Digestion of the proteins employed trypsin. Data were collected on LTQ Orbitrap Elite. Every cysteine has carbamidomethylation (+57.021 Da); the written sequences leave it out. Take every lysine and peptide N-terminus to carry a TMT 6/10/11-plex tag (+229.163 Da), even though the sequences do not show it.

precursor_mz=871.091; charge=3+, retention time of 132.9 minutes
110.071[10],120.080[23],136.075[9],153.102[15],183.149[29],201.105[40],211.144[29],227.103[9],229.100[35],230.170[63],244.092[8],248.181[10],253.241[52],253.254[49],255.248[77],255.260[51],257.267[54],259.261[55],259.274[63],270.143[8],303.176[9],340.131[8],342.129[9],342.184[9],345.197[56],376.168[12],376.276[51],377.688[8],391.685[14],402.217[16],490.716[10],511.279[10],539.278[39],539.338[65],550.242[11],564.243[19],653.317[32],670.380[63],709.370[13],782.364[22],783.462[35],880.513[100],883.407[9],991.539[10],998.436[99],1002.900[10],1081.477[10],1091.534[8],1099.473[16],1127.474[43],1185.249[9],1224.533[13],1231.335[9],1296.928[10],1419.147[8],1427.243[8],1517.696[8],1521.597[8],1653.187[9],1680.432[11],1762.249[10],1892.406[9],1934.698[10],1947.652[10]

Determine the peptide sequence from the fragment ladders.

The 3+ precursor ion, m/z 871.091, has neutral mass 2610.251 Da.

y ladder from the C-terminus, baseline water + proton = 19.018:
y1 376.276: +357.258 = K(+229.16)
y2 539.338: +163.062 = Y
y3 670.380: +131.042 = M
y4 783.462: +113.082 = L/I
y5 880.513: +97.051 = P
Intact peptide (MH+) less the final y ion: 1730.75 = an unread stretch

b ions read from the N-terminal end; the starting point is a proton (1.007):
b1 345.197: +344.190 = a mass that would fit D, after taking off the terminal +229.16
b2 402.217: +57.020 = G
b3 539.278: +137.061 = H
b4 653.317: +114.039 = N
b5 782.364: +129.047 = E
b6 883.407: +101.043 = T
b7 998.436: +115.029 = D
b8 1127.474: +129.038 = E
b9 1224.533: +97.059 = P

Joining the ladders at b 1224.533 and y 880.513: 507.22 = an unread stretch

Partial sequence: <344.190>GHNETDEP<507.22>PLMYK. L stands for leucine or isoleucine, which have the same mass.

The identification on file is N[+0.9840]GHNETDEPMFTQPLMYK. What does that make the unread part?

[+229.1629]-N[+0.9840] weighs 344.190, for the gap of 344.190.
MFTQ weighs 507.215, for the gap of 507.22.
The peptide's calculated mass is 2610.250 Da.

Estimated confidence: very high, 99%
Peak annotations:
m/z 110.071: H immonium
m/z 120.080: F immonium
m/z 136.075: Y immonium
m/z 183.149: internal PL-CO
m/z 201.105: internal PM-CO
m/z 211.144: internal PL
m/z 227.103: internal EP
m/z 229.100: internal PM
m/z 230.170: cleaved tag
m/z 244.092: internal NE
m/z 270.143: b3++
m/z 342.129: internal DEP
m/z 342.184: internal PLM
m/z 345.197: b1
m/z 376.168: internal PMF
m/z 376.276: y1
m/z 391.685: b5++
m/z 402.217: b2
m/z 490.716: b7-H2O++
m/z 511.279: a3
m/z 539.278: b3
m/z 539.338: y2
m/z 564.243: b8++
m/z 653.317: b4
m/z 670.380: y3
m/z 782.364: b5
m/z 783.462: y4
m/z 880.513: y5
m/z 883.407: b6
m/z 991.539: y6-NH3
m/z 998.436: b7
m/z 1127.474: b8
m/z 1224.533: b9